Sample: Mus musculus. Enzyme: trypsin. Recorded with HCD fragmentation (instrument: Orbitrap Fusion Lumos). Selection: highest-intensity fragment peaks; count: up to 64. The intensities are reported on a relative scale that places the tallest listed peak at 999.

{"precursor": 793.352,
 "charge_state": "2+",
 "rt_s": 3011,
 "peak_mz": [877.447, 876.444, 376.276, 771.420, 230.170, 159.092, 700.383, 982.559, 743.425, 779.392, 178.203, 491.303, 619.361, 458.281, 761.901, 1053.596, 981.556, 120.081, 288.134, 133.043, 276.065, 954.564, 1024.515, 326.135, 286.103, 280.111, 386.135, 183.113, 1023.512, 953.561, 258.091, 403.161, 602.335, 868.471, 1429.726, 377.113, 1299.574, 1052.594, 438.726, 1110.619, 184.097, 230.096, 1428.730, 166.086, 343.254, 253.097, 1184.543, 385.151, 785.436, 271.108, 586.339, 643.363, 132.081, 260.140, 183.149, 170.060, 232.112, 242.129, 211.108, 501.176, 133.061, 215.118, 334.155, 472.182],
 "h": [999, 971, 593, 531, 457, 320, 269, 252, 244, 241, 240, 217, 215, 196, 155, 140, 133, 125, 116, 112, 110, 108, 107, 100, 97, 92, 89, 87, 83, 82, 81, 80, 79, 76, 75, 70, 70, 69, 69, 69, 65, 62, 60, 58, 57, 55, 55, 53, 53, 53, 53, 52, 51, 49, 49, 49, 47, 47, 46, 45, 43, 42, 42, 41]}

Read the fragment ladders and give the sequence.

Neutral precursor mass: 1584.689 Da, from m/z 793.352 at charge 2+.

Series: y; read from: C-terminus; start: water plus a proton (19.018):
y1 376.276: +357.258 = K(+229.16)
y2 491.303: +115.027 = D
y3 619.361: +128.058 = Q
y4 779.392: +160.031 = C(+57.02)
y5 876.444: +97.052 = P
y6 1023.512: +147.068 = F
Gap from the last y ion to MH+: 562.18 = a gap, not read here

b series, N-terminal end first, starting from the mass of a proton (1.007):
b2 288.134: +287.127 = possibly M + R, or T + W
b3 403.161: +115.027 = D

The complement of y 1023.512 lies 160.03 from b 403.161: C(+57.02)

That gives [gap 287.127]DC(+57.02)FPC(+57.02)QDK(+229.16); these steps do not settle the rest.

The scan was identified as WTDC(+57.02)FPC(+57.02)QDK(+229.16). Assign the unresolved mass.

WT accounts for the 287.127 gap (calc. 287.127).
The whole peptide comes to 1584.690 Da, against 1584.689 measured.

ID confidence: high, 99%
Fragment ions: 120.081 F immonium, 133.043 C(cam) immonium, 159.092 W immonium, 230.170 tag ion, 260.140 a2, 288.134 b2, 376.276 y1, 377.113 internal-TDC(+57.02), 385.151 b3-18, 403.161 b3, 438.726 y5^2, 491.303 y2, 501.176 internal-PC(+57.02)QD, 602.335 y3-17, 619.361 y3, 779.392 y4, 876.444 y5, 877.447 y5 iso1, 1023.512 y6